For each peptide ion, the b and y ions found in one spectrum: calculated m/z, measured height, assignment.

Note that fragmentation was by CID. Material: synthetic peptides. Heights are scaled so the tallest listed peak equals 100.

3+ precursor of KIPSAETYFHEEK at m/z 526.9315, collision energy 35
170.123;1 b3^2
203.103;1 y3^2
242.186;3 b2
249.158;1 b5^2
271.632;1 y4^2
276.155;2 y2
339.239;1 b3
345.166;1 y5^2
364.203;1 b7^2
405.198;1 y3
426.271;1 b4
426.698;1 y6^2
477.222;4 y7^2
497.308;1 b5
519.269;1 b9^2
541.743;1 y8^2
542.257;2 y4
577.262;1 y9^2
587.798;1 b10^2
620.778;2 y10^2
626.351;2 b6
652.320;7 b11^2
669.304;100 y11^2
689.325;4 y5
716.841;2 b12^2
725.846;18 y12^2
727.398;3 b7
852.389;2 y6
890.462;1 b8
953.436;1 y7
1037.530;1 b9
1082.479;1 y8
1153.516;1 y9
1174.589;1 b10
1240.548;1 y10
1337.601;1 y11

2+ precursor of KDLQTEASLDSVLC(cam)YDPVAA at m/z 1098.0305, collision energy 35
357.213;22 y4
472.240;14 y5
485.272;4 b4
551.275;3 b10^2
586.320;4 b5
635.304;18 y6
644.325;4 b12^2
715.362;12 b6
780.882;4 b14^2
786.399;29 b7
795.334;33 y7
862.414;5 b15^2
873.431;19 b8
908.418;50 y8
919.927;21 b16^2
968.454;23 b17^2
986.515;39 b9
1007.487;11 y9
1017.988;66 b18^2
1053.507;100 b19^2
1101.542;4 b10
1188.574;12 b11
1209.546;19 y11
1287.643;64 b12
1322.630;13 y12
1400.727;71 b13
1409.662;24 y13
1480.699;12 y14
1560.757;23 b14
1609.741;4 y15
1710.789;3 y16
1723.821;34 b15
1838.848;64 y17
1935.900;1 b17
1951.932;3 y18

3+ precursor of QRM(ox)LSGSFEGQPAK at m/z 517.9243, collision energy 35
147.113;1 y1
158.105;1 y3^2
216.605;1 b3^2
218.150;3 y2
222.134;1 y4^2
273.147;4 b4^2
285.167;3 b2
315.166;23 y6^2
315.203;23 y3
316.663;10 b5^2
345.174;4 b6^2
388.690;26 b7^2
388.701;26 y7^2
432.202;12 b3
432.217;12 y8^2
443.261;7 y4
460.727;12 y9^2
462.224;25 b8^2
500.283;100 y5
504.243;16 y10^2
526.745;6 b9^2
545.286;6 b4
555.256;9 b10^2
619.285;26 b11^2
629.325;39 y6
632.318;14 b5
634.303;3 y12^2
667.812;7 b12^2
689.340;10 b6
703.330;14 b13^2
712.354;5 y13^2
776.372;30 b7
776.394;30 y7
863.426;4 y8
920.447;7 y9
923.440;2 b8
1007.479;1 y10
1109.504;1 b10
1120.563;1 y11

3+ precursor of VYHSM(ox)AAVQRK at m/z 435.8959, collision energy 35
147.113;3 y1
200.603;1 b3^2
216.140;2 y3^2
244.119;2 b4^2
263.139;8 b2
301.193;2 y5^2
303.214;7 y2
317.636;2 b5^2
336.711;2 y6^2
353.155;3 b6^2
388.673;7 b7^2
400.198;17 b3
410.229;14 y7^2
431.272;6 y3
453.745;27 y8^2
487.230;5 b4
502.237;3 b9^2
522.274;100 y9^2
530.341;16 y4
580.287;8 b10^2
601.378;3 y5
603.806;19 y10^2
634.265;1 b5
672.415;1 y6
705.302;3 b6
776.340;2 b7
819.451;1 y7
1003.467;1 b9

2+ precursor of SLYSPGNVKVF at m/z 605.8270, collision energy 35
166.086;1 y1
201.123;11 b2
265.155;13 y2
332.195;1 y6^2
364.187;19 b3
380.721;18 y7^2
393.250;30 y3
424.237;3 y8^2
451.219;30 b4
473.753;5 b9^2
492.318;9 y4
505.769;100 y9^2
523.287;40 b10^2
548.271;2 b5
562.311;2 y10^2
663.382;4 y6
719.336;5 b7
760.435;96 y7
818.404;30 b8
847.467;63 y8
946.499;29 b9
1010.531;39 y9
1045.568;31 b10